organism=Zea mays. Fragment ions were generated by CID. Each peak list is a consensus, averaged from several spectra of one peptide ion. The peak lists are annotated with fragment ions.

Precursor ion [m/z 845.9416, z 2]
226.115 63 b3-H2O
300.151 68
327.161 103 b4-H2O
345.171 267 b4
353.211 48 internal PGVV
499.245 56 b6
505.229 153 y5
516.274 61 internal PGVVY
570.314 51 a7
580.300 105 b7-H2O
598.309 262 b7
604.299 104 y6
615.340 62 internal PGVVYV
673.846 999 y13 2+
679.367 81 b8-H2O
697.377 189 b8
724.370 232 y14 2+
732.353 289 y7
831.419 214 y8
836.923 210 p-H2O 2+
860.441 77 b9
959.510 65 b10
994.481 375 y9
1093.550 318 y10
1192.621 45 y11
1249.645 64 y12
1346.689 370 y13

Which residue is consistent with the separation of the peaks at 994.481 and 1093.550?
The residue mass of valine (V) is 99.068, which matches the gap of 99.069.

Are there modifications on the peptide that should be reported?
No, there is none to report.

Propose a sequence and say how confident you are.
#1 ATATPGVVYVQVGDASR	near certain

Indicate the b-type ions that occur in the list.
b4, b6, b7, b8, b9 and b10.

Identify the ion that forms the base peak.
The signal at m/z 673.846 is annotated y13 2+: the last 13 residues (PGVVYVQVGDASR), charge 2+.